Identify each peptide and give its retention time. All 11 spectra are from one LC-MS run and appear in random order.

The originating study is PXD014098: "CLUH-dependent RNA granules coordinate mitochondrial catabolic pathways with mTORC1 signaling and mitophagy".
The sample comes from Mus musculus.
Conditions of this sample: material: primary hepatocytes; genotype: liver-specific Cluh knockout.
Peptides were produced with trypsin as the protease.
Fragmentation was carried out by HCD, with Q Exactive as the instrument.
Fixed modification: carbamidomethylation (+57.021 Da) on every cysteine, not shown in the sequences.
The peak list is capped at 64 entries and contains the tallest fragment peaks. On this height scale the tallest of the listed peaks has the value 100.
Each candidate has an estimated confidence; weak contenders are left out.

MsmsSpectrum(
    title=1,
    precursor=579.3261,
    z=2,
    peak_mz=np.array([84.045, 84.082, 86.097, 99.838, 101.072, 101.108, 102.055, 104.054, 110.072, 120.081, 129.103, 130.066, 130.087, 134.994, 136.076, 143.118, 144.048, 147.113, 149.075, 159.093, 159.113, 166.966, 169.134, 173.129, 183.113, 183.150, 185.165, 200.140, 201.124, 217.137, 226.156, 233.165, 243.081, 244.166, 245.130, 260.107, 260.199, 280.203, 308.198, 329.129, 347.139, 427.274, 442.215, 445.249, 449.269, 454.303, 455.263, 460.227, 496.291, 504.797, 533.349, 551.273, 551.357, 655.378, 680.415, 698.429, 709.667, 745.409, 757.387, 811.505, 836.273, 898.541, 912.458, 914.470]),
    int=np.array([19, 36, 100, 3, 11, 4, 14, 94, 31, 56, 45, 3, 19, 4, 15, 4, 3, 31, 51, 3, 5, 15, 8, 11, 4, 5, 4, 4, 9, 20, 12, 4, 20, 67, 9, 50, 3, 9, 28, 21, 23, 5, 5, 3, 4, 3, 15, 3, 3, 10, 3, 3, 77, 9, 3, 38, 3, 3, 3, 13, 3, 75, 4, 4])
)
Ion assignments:
* 147.11 = y1 +K
* 244.17 = y2 +P
* 454.30 = y4 +PI
* 551.36 = y5 +P
* 698.43 = y6 +F
* 811.51 = y7 +I
* 898.54 = y8 +S
* 260.11 = b2 +MQ
* 347.14 = b3 +S
* 460.23 = b4 +I
* 129.10 = y1-H2O
* 130.09 = y1-NH3
* 226.16 = y2-H2O
* 504.80 = y9-H2O++
* 243.08 = b2-NH3
* 329.13 = b3-H2O
* 442.22 = b4-H2O
* 173.13 = internal-SI-CO
* 183.11 = internal-SI-H2O
* 201.12 = internal-SI
* 245.13 = internal-FP
* 308.20 = internal-PPI
* 445.25 = internal-SIFP
* 455.26 = internal-IFPP
* 84.05 = imm(Q-NH3)
* 84.08 = imm(K-NH3)
* 86.10 = imm(L/I)
* 101.07 = imm(Q)
* 101.11 = imm(K)
* 104.05 = imm(M)
* 120.08 = imm(F)
Likeliest peptide: MQSIFPPIPK (near certain)
Recorded at 144.3 min

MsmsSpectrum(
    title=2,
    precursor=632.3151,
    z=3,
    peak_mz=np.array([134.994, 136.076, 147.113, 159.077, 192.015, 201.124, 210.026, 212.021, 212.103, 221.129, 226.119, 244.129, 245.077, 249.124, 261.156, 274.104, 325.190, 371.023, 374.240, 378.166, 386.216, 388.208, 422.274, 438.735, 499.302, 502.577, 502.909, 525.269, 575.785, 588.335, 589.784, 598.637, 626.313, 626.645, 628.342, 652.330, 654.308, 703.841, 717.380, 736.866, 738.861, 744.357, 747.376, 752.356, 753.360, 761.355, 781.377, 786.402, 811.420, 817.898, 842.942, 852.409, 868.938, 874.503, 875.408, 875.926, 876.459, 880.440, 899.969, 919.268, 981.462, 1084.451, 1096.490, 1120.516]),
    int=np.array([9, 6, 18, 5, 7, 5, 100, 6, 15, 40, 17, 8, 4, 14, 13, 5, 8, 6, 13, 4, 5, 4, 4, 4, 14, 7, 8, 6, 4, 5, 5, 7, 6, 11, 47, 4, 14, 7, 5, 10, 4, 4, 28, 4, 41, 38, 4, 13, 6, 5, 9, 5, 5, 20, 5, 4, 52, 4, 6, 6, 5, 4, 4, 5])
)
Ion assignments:
* 147.11 = y1 +K
* 261.16 = y2 +N
* 374.24 = y3 +L
* 588.34 = y5 +VD
* 717.38 = y6 +E
* 880.44 = y7 +Y
* 747.38 = y12++
* 811.42 = y13++ +K
* 868.94 = y14++ +D
* 598.64 = y15+++ +G
* 159.08 = b2 +TG
* 274.10 = b3 +D
* 589.78 = b10++
* 654.31 = b11++ +E
* 703.84 = b12++ +V
* 761.36 = b13++ +D
* 817.90 = b14++ +L
* 244.13 = y2-NH3
* 738.86 = y12-NH3++
* 752.36 = b13-H2O++
* 626.31 = precursor-H2O+++
* 626.65 = precursor-NH3+++
* 136.08 = imm(Y)
Likeliest peptide: TGDKPRMQTYEVDLNK (near certain)
Recorded at 66.7 min

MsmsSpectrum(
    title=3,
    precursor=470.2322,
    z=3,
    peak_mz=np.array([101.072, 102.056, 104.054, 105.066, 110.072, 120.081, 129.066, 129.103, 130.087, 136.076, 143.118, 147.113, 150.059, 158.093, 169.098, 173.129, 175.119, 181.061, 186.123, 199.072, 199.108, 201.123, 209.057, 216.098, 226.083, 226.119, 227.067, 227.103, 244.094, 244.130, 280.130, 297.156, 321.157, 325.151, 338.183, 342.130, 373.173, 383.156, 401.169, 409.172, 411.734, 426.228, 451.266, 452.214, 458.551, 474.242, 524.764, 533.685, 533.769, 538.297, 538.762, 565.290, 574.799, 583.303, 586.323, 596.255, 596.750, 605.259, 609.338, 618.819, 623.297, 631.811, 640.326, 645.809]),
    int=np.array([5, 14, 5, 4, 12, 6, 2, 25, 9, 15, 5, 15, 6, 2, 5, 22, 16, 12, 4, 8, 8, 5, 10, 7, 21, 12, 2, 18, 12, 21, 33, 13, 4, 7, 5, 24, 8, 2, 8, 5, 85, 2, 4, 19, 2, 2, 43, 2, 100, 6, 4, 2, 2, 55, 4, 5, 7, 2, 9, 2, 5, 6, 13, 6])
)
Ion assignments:
* 175.12 = y1 +R
* 338.18 = y2 +Y
* 451.27 = y3 +I
* 538.30 = y4 +S
* 609.34 = y5 +A
* 411.73 = y7++ +GR
* 533.77 = y9++ +ED
* 583.30 = y10++ +V
* 640.33 = y11++ +N
* 244.09 = b2 +EN
* 158.09 = y1-NH3
* 321.16 = y2-NH3
* 524.76 = y9-H2O++
* 631.81 = y11-NH3++
* 226.08 = b2-H2O
* 227.07 = b2-NH3
* 325.15 = b3-H2O
* 102.06 = a1
* 216.10 = a2
* 173.13 = internal-SI-CO
* 201.12 = internal-SI
* 401.17 = internal-VEDG
* 136.08 = imm(Y)
Likeliest peptide: ENVEDGRASIYR (near certain)
Recorded at 43.7 min

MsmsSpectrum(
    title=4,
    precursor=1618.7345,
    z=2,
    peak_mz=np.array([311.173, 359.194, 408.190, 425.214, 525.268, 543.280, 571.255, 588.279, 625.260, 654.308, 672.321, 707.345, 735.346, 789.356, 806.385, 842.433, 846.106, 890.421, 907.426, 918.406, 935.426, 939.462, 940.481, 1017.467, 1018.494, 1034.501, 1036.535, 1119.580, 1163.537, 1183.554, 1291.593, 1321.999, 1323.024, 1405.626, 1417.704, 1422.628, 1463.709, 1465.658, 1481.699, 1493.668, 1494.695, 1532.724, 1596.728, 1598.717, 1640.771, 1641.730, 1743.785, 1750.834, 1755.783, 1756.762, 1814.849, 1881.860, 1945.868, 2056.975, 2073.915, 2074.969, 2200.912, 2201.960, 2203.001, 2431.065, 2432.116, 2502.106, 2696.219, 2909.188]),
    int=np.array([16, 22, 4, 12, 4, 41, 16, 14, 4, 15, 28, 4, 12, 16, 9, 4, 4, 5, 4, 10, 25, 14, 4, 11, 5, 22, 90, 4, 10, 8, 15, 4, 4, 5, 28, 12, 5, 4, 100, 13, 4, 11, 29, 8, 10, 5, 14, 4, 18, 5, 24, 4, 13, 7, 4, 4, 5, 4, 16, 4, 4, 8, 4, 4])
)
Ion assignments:
* 359.19 = y3 +PDK
* 543.28 = y5 +PS
* 672.32 = y6 +E
* 842.43 = y8 +GI
* 939.46 = y9 +P
* 1036.54 = y10 +P
* 1183.55 = y11 +M(ox)
* 1481.70 = y14 +PSN
* 1596.73 = y15 +D
* 1743.79 = y16 +F
* 1814.85 = y17 +A
* 1945.87 = y18 +M
* 2073.92 = y19 +Q
* 2203.00 = y20 +E
* 2431.07 = y22 +EV
* 2502.11 = y23 +A
* 311.17 = b3 +NPV
* 425.21 = b4 +N
* 588.28 = b5 +Y
* 735.35 = b6 +F
* 806.39 = b7 +A
* 935.43 = b8 +E
* 1034.50 = b9 +V
* 1163.54 = b10 +E
* 1291.59 = b11 +Q
* 1422.63 = b12 +M
* 1493.67 = b13 +A
* 1640.77 = b14 +F
* 1755.78 = b15 +D
* 2200.91 = b19
* 525.27 = y5-H2O
* 654.31 = y6-H2O
* 1417.70 = y14-CH4SO
* 1463.71 = y14-H2O
* 1532.72 = y15-CH4SO
* 1750.83 = y17-CH4SO
* 1881.86 = y18-CH4SO
* 408.19 = b4-NH3
* 571.26 = b5-NH3
* 789.36 = b7-NH3
* 918.41 = b8-NH3
* 1017.47 = b9-NH3
* 1405.63 = b12-NH3
* 907.43 = a8
Likeliest peptide: NPVNYFAEVEQMAFDPSNM(ox)PPGIEPSPDK (near certain)
Recorded at 218.4 min

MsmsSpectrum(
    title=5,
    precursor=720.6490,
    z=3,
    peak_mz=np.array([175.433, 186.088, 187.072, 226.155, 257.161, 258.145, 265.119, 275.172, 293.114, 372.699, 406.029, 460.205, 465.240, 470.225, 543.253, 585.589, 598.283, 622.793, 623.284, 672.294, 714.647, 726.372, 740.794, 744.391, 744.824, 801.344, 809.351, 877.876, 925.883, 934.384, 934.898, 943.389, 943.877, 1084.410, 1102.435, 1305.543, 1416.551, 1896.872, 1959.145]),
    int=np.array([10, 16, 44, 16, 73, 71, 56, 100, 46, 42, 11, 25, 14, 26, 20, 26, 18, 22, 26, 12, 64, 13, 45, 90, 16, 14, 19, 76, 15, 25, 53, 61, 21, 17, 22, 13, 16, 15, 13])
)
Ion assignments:
* 275.17 = y2 +QK
* 744.39 = y6
* 372.70 = y6++
* 465.24 = y8++ +GQ
* 622.79 = y11++ +GEE
* 744.82 = y13++ +ED
* 809.35 = y14++ +E
* 877.88 = y15++ +H
* 585.59 = y15+++
* 623.28 = y16+++ +L
* 293.11 = b2 +EY
* 543.25 = b4 +LH
* 672.29 = b5 +E
* 801.34 = b6 +E
* 1102.44 = b9 +DGE
* 1416.55 = b12 +EGQ
* 943.39 = b16++
* 257.16 = y2-H2O
* 258.15 = y2-NH3
* 726.37 = y6-H2O
* 1084.41 = b9-H2O
* 934.38 = b16-H2O++
* 265.12 = a2
* 714.65 = precursor-H2O+++
* 186.09 = internal-GQ
* 187.07 = internal-GE
* 226.16 = internal-PK
* 470.23 = internal-PKED
* 598.28 = internal-PKEDQ
Likeliest peptide: EYLHEEDGEEGQPKEDQK (near certain)
Recorded at 32.7 min

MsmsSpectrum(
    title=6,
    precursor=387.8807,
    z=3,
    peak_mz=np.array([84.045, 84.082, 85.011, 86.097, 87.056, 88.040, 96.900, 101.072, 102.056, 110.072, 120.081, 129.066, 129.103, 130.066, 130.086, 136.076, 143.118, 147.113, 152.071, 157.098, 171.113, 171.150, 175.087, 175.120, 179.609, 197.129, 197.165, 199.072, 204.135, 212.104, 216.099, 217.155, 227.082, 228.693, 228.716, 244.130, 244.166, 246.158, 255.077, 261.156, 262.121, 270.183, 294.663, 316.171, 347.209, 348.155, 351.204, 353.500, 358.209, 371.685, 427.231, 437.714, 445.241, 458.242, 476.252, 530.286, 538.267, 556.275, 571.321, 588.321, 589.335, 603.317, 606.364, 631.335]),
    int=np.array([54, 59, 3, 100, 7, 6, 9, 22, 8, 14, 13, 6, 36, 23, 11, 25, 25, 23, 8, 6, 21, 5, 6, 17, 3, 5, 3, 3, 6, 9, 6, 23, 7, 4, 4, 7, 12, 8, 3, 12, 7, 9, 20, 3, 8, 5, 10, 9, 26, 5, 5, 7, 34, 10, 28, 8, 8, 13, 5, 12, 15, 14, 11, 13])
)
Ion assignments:
* 147.11 = y1 +K
* 261.16 = y2 +N
* 358.21 = y3 +P
* 179.61 = y3++
* 445.24 = y4 +S
* 347.21 = b3 +KFA
* 476.25 = b4 +E
* 589.34 = b5 +L
* 129.10 = y1-H2O
* 130.09 = y1-NH3
* 244.13 = y2-NH3
* 427.23 = y4-H2O
* 556.28 = y5-NH3
* 458.24 = b4-H2O
* 571.32 = b5-H2O
* 348.16 = internal-FAE
* 84.05 = imm(E-H2O)
* 84.08 = imm(K-NH3)
* 86.10 = imm(L/I)
* 87.06 = imm(N)
* 101.07 = imm(Q)
* 102.06 = imm(E)
* 120.08 = imm(F)
Likeliest peptide: KFAELQSPNK (near certain)
Recorded at 43.4 min

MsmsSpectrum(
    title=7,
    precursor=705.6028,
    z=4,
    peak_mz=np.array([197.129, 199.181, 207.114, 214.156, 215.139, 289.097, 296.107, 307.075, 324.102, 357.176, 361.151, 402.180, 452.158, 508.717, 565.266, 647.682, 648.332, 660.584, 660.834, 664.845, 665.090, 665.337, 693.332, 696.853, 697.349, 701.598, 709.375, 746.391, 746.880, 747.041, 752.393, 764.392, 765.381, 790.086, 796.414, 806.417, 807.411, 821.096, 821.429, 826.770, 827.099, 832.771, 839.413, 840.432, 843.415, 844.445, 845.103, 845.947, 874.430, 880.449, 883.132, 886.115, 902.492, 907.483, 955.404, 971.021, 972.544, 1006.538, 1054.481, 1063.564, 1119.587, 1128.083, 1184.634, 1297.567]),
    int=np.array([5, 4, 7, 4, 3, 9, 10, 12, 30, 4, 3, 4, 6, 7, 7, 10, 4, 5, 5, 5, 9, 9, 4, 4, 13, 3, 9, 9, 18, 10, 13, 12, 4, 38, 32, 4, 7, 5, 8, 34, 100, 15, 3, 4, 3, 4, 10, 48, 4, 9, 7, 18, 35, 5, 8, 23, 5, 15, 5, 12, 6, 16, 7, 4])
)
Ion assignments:
* 697.35 = y11++
* 746.88 = y12++ +V
* 796.41 = y13++ +V
* 845.95 = y14++ +V
* 902.49 = y15++ +L
* 971.02 = y16++ +H
* 647.68 = y16+++
* 1006.54 = y17++ +A
* 1063.56 = y18++ +N
* 709.38 = y18+++
* 1128.08 = y19++ +E
* 752.39 = y19+++
* 1184.63 = y20++ +L
* 790.09 = y20+++
* 832.77 = y21+++ +Q
* 886.12 = y22+++ +C
* 324.10 = b2 +YC
* 452.16 = b3 +Q
* 508.72 = b8++
* 764.39 = b13++
* 296.11 = a2
* 289.10 = internal-CQ
* 357.18 = internal-LEN
* 402.18 = internal-CQL
Likeliest peptide: YCQLENAHLVVVTSRDEQNFLQR (near certain)
Recorded at 128.9 min

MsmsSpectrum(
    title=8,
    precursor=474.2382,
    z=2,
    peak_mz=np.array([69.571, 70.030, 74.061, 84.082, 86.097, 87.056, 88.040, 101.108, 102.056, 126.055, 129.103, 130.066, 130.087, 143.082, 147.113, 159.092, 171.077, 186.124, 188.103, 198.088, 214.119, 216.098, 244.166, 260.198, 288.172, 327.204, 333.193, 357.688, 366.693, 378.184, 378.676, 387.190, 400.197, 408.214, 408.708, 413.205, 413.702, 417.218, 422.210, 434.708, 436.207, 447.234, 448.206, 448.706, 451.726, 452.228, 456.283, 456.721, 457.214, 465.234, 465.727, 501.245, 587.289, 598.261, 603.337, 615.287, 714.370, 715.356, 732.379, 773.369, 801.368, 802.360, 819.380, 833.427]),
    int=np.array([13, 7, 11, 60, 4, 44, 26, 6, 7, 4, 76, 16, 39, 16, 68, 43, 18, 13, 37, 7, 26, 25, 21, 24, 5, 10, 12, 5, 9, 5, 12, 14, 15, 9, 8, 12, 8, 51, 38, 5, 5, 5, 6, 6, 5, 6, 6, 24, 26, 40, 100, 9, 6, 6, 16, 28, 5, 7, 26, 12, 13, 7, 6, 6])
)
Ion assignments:
* 147.11 = y1 +K
* 333.19 = y2 +W
* 447.23 = y3 +N
* 603.34 = y4 +R
* 732.38 = y5 +E
* 366.69 = y5++
* 833.43 = y6 +T
* 417.22 = y6++
* 216.10 = b2 +NT
* 501.25 = b4 +ER
* 615.29 = b5 +N
* 801.37 = b6 +W
* 129.10 = y1-H2O
* 130.09 = y1-NH3
* 714.37 = y5-H2O
* 715.36 = y5-NH3
* 357.69 = y5-H2O++
* 408.21 = y6-H2O++
* 408.71 = y6-NH3++
* 198.09 = b2-H2O
* 598.26 = b5-NH3
* 87.06 = a1
* 188.10 = a2
* 587.29 = a5
* 773.37 = a6
* 465.23 = precursor-H2O++
* 465.73 = precursor-NH3++
* 400.20 = internal-ERN
* 74.06 = imm(T)
* 84.08 = imm(K-NH3)
* 101.11 = imm(K)
* 102.06 = imm(E)
* 159.09 = imm(W)
Likeliest peptide: NTERNWK (near certain)
Recorded at 11.4 min

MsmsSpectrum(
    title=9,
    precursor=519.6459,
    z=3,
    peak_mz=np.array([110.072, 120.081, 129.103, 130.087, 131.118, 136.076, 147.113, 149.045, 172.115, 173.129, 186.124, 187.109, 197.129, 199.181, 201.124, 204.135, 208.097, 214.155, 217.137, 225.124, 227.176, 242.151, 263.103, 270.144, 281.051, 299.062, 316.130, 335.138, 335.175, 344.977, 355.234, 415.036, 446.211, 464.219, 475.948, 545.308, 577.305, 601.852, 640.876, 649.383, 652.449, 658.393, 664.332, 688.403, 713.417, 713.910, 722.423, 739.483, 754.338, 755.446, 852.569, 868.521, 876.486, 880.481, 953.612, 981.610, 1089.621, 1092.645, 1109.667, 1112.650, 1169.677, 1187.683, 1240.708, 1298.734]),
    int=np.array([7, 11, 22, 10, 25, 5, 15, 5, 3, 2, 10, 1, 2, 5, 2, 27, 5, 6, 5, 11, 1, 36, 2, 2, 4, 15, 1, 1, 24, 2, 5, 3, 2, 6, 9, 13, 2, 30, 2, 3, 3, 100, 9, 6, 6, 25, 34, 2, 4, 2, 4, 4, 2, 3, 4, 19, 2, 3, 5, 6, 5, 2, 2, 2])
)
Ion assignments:
* 147.11 = y1 +K
* 204.14 = y2 +G
* 335.18 = y3 +M
* 464.22 = y4 +E
* 577.31 = y5 +L
* 664.33 = y6 +S
* 876.49 = y8 +LV
* 545.31 = y10++ +GR
* 601.85 = y11++ +L
* 658.39 = y12++ +L
* 722.42 = y13++ +Q
* 242.15 = b2 +IQ
* 355.23 = b3 +L
* 129.10 = y1-H2O
* 130.09 = y1-NH3
* 186.12 = y2-H2O
* 187.11 = y2-NH3
* 446.21 = y4-H2O
* 649.38 = y12-H2O++
* 713.42 = y13-H2O++
* 713.91 = y13-NH3++
* 225.12 = b2-NH3
* 214.16 = a2
* 173.13 = internal-SL-CO
* 199.18 = internal-LL-CO
* 201.12 = internal-SL
* 227.18 = internal-LL
Likeliest peptide: IQLLGRLVSLEMGK (near certain)
Recorded at 166.8 min

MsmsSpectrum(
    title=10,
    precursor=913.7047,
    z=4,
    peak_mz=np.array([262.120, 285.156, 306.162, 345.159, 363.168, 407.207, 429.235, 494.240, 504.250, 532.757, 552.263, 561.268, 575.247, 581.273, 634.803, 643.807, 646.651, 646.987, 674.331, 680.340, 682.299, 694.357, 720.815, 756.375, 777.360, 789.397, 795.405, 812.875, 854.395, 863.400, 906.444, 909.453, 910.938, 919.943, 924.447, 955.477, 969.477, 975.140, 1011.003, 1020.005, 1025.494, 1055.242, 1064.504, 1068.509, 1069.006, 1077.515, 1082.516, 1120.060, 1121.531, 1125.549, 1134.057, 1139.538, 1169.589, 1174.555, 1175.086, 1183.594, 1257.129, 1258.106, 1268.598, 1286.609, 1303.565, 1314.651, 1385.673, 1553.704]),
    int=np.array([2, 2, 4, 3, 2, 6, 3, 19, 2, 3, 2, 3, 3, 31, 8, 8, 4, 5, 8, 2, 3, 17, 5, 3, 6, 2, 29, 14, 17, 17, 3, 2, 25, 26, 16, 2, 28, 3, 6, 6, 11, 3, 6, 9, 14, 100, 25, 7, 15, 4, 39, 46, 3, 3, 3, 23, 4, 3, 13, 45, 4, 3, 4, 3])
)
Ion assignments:
* 306.16 = y2 +MR
* 407.21 = y3 +T
* 494.24 = y4 +S
* 581.27 = y5 +S
* 694.36 = y6 +L
* 795.41 = y7 +T
* 924.45 = y8 +E
* 1025.49 = y9 +T
* 1082.52 = y10 +G
* 1139.54 = y11 +G
* 1286.61 = y12 +F
* 643.81 = y12++
* 1385.67 = y13 +V
* 285.16 = b3 +NGI
* 682.30 = b6 +EHM
* 1303.57 = b11
* 720.82 = b12++ +H
* 1553.70 = b13 +L
* 777.36 = b13++
* 812.88 = b14++ +A
* 863.40 = b15++ +T
* 919.94 = b16++ +L
* 969.48 = b17++ +V
* 646.65 = b17+++
* 1020.01 = b18++ +T
* 680.34 = b18+++
* 1077.52 = b19++ +D
* 1134.06 = b20++ +L
* 756.38 = b20+++
* 1183.59 = b21++ +V
* 789.40 = b21+++
* 1257.13 = b22++ +F
* 906.44 = y8-H2O
* 504.25 = y9-H2O++
* 1064.50 = y10-H2O
* 532.76 = y10-H2O++
* 1121.53 = y11-H2O
* 561.27 = y11-H2O++
* 1268.60 = y12-H2O
* 634.80 = y12-H2O++
* 955.48 = y18-NH3++
* 854.40 = b15-H2O++
* 910.94 = b16-H2O++
* 1011.00 = b18-H2O++
* 1068.51 = b19-H2O++
* 1069.01 = b19-NH3++
* 1125.55 = b20-NH3++
* 262.12 = internal-FGG
* 363.17 = internal-FGGT
* 429.24 = internal-LVTD
* 646.99 = b17+++ iso1
Likeliest peptide: NGIEHMDYTIEHLATLVTDLVFGGTETLSSTMR (very likely)
Recorded at 229.4 min

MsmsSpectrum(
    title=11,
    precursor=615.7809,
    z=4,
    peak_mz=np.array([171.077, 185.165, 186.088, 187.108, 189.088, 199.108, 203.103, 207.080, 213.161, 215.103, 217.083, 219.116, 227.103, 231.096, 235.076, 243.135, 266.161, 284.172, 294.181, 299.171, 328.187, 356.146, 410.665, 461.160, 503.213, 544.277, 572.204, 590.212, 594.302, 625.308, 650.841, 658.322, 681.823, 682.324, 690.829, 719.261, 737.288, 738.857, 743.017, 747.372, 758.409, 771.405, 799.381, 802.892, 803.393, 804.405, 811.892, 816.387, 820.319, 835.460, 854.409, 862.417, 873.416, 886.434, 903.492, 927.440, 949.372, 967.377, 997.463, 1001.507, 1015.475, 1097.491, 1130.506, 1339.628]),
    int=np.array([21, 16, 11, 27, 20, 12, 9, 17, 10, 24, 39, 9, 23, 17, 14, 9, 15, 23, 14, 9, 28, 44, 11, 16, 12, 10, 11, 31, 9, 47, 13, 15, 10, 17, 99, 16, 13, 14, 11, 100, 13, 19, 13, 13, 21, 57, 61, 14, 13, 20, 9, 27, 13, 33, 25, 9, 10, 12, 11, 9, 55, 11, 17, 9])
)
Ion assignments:
* 284.17 = y2 +HK
* 594.30 = y4 +FY
* 625.31 = y9++
* 690.83 = y10++ +M
* 747.37 = y11++ +I
* 811.89 = y12++ +E
* 862.42 = y13++ +T
* 235.08 = b2 +M(ox)S
* 590.21 = b5 +PEE
* 737.29 = b6 +F
* 967.38 = b8 +TE
* 266.16 = y2-H2O
* 681.82 = y10-H2O++
* 738.86 = y11-NH3++
* 802.89 = y12-H2O++
* 927.44 = y14-NH3++
* 171.08 = b2-CH4SO
* 572.20 = b5-H2O
* 820.32 = b7-H2O
* 207.08 = a2
* 199.11 = internal-PE-CO
* 203.10 = internal-TE-CO
* 227.10 = internal-PE
* 231.10 = internal-TE
* 243.14 = internal-EI
* 356.15 = internal-PEE
* 503.21 = internal-PEEF
* 803.39 = y12-H2O++ iso1
Likeliest peptide: M(ox)SPEEFTEIMNQREQFYHK (near certain)
Recorded at 122.5 min